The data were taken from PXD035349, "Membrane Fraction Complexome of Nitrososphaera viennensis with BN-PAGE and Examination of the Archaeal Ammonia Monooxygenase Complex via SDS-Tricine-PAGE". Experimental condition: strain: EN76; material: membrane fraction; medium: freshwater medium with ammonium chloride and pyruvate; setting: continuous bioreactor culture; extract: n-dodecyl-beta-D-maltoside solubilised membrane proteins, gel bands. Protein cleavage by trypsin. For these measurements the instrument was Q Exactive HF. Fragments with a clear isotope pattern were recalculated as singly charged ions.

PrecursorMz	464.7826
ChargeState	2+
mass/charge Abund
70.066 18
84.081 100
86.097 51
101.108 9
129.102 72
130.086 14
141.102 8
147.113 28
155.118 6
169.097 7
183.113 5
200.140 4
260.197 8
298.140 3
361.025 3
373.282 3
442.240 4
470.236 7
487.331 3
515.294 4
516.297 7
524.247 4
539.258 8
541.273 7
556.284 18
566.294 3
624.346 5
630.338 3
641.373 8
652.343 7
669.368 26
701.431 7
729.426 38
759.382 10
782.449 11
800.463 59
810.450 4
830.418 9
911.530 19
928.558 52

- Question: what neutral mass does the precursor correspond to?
  927.551 Da, i.e. (m/z − 1.00728) × 2.

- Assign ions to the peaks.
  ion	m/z
K-NH3 immonium	84.081
L/I immonium	86.097
a_1	101.108
y_1-H2O	129.102
y_1-NH3	130.086
y_1	147.113
b_2-NH3	183.113
b_2	200.140
y_2	260.197
y_3	373.282
b_5	442.240
b_6-NH3	539.258
b_6	556.284
a_7	641.373
b_7-NH3	652.343
b_7	669.368
y_7	729.426
b_8	782.449
y_8	800.463
precursor	928.558

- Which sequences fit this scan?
  KAGGQNLIK [confident]

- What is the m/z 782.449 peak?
  m/z 782.449 is due to b_8, that is, the first 8 residues (KAGGQNLI), charge 1+.

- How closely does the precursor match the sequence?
  +0.5 ppm, based on a calculated m/z of 464.7824.